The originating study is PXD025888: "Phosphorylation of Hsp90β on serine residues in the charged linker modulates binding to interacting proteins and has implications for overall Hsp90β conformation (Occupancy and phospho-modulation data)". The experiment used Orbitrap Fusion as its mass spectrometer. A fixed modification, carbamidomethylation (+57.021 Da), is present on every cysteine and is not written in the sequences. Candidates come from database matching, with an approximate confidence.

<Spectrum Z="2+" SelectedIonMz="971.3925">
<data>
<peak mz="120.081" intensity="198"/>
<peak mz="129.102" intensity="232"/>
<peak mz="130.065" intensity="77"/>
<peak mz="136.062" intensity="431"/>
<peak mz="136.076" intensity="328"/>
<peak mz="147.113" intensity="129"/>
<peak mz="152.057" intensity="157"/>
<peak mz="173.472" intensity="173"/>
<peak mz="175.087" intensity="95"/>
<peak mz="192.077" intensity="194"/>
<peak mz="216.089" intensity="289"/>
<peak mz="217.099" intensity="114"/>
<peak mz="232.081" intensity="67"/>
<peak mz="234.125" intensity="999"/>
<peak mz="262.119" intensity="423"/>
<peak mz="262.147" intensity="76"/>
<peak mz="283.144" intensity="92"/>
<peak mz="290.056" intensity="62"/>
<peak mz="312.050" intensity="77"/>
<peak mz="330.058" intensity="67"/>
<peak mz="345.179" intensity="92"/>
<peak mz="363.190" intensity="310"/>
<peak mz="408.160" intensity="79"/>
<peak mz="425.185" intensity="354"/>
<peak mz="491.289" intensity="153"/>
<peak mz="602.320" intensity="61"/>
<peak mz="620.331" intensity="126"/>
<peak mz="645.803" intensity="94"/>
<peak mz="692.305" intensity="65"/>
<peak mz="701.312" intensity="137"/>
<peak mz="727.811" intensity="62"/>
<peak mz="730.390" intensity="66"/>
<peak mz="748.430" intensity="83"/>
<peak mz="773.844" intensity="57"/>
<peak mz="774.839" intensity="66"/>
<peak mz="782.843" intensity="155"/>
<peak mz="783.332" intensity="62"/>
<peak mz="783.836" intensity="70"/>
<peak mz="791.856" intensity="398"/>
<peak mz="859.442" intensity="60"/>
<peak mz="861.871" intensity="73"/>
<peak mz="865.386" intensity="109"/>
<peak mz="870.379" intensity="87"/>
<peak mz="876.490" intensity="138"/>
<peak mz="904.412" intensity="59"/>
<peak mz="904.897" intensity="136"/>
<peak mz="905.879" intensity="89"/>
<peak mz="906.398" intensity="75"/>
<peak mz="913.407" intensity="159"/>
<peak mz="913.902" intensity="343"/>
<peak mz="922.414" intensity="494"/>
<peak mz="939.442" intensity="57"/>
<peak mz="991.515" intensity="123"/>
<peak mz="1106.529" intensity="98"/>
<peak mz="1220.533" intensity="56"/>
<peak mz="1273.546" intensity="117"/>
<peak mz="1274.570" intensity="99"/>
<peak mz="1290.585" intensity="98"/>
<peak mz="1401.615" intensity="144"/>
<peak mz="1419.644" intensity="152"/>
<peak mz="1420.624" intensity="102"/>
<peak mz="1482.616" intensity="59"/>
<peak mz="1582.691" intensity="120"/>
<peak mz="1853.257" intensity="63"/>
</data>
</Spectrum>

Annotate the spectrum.
147.113 y1 +K, 262.147 y2 +D, 363.190 y3 +T, 491.289 y4 +K, 620.331 y5 +E, 748.430 y6 +K, 876.490 y7 +Q, 991.515 y8 +D, 1106.529 y9 +D, 262.119 b2 +NF, 425.185 b3 +Y, 129.102 y1-H2O, 345.179 y3-H2O, 602.320 y5-H2O, 859.442 y7-NH3, 1290.585 y11-H3PO4, 645.803 y11-H3PO4^2, 1419.644 y12-H3PO4, 865.386 y14-H3PO4^2, 905.879 y14-NH3^2, 408.160 b3-NH3, 1582.691 b13-H3PO4, 791.856 b13-H3PO4^2, 234.125 a2, 922.414 p-H3PO4^2, 120.081 imm(F), 136.076 imm(Y), 1420.624 y12-H3PO4 isotope

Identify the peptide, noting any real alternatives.
NFYES(+79.97)DDDQKEKTDK, 0.99

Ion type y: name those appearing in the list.
y1, y2, y3, y4, y5, y6, y7, y8 and y9.